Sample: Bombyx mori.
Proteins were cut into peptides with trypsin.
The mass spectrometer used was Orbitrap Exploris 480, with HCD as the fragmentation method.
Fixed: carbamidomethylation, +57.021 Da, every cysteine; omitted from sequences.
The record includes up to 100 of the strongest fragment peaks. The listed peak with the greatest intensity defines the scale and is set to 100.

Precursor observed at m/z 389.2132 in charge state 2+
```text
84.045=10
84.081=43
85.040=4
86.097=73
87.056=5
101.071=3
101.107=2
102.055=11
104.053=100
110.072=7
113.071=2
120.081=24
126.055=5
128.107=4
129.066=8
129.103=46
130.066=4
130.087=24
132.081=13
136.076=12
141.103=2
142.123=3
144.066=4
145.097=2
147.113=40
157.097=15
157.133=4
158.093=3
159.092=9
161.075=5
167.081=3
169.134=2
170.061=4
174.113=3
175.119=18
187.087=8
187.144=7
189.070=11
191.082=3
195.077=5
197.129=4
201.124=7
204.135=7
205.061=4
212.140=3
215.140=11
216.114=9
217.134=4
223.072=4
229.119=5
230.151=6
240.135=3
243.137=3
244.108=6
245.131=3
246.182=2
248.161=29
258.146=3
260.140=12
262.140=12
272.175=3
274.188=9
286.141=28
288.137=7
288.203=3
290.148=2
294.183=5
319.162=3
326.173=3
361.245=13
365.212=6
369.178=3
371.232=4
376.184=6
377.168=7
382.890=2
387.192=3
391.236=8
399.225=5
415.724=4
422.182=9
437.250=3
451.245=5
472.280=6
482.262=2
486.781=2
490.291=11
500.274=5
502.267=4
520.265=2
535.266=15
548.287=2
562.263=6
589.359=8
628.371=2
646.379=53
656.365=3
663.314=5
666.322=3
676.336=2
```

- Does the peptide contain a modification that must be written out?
  Nope.

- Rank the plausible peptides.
  - MGVEITK (confidence 99%)

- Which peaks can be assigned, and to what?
  Imm-E-H2O 84.045
Imm-K-NH3 84.081
Imm-L/I 86.097
Imm-K 101.107
Imm-E 102.055
Imm-M 104.053
y1-H2O 129.103
y1-NH3 130.087
y1 147.113
int(GV) 157.097
a2 161.075
int(IT-CO) 187.144
b2 189.070
int(IT-H2O) 197.129
int(VE-CO) 201.124
int(IT) 215.140
int(VE) 229.119
y2-H2O 230.151
int(EI) 243.137
y2 248.161
a3 260.140
int(GVE) 286.141
b3 288.137
y3 361.245
int(GVEI) 399.225
y4-H2O 472.280
y4 490.291
y5 589.359
y6-H2O 628.371
y6 646.379

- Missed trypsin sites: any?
  No.